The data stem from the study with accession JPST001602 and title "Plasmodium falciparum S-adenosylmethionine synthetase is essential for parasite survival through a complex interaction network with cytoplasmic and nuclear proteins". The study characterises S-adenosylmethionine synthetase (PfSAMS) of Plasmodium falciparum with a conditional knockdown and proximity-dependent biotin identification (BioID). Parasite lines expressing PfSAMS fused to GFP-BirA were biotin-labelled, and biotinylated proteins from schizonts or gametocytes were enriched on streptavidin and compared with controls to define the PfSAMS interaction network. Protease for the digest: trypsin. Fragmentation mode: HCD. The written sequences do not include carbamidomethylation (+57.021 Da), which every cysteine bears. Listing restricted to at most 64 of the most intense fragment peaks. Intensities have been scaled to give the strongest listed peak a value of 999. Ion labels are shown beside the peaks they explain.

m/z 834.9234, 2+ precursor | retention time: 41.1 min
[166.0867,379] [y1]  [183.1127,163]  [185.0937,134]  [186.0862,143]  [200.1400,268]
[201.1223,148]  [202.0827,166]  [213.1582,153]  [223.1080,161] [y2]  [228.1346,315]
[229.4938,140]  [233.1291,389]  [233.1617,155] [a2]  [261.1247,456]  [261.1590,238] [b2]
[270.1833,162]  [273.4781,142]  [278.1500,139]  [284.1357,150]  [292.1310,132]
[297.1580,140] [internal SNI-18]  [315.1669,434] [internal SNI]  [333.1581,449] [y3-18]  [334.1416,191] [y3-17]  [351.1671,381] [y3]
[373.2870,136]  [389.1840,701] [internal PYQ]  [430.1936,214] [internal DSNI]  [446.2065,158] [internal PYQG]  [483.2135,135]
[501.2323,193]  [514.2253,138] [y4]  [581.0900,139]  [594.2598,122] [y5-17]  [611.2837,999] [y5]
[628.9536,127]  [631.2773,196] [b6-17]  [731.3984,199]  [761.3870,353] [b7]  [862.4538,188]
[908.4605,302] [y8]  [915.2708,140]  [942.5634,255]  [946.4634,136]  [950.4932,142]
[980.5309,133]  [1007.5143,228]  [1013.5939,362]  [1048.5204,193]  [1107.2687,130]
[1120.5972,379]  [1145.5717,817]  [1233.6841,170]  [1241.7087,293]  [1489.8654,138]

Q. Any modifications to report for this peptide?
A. No, none to report.

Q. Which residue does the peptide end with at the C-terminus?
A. F = phenylalanine.

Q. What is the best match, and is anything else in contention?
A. FLADSNIPSIPYQGF - 0.99